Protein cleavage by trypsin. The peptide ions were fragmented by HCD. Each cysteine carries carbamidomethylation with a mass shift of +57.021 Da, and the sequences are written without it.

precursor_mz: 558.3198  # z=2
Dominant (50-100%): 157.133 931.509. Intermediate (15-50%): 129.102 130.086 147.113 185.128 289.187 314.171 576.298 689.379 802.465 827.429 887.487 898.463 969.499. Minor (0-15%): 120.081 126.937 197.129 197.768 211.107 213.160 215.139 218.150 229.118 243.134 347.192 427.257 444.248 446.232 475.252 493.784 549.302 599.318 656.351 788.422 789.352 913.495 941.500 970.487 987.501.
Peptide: AIELITQAEK
Certainty: 99%
Modifications: none; Elemental formula: C49H86N12O17; Calculated monoisotopic mass: 1114.6234 Da; Precursor error: +1.5 ppm; Intensity explained: 67%; Bond coverage: 7 of 9; Neutral mass: 1114.625 Da; Residues whose order the peaks leave open: A1-I2, A8-E9
Peak assignments:
  157.133 a2
  931.509 y8
  185.128 b2
  576.298 y5
  147.113 y1
  689.379 y6
  802.465 y7
  129.102 y1-18
  314.171 b3
  130.086 y1-17
  475.252 y4
  347.192 y3
  215.139 internal-IT
  243.134 internal-IE
  427.257 b4
  913.495 y8-18
  197.129 internal-IT-18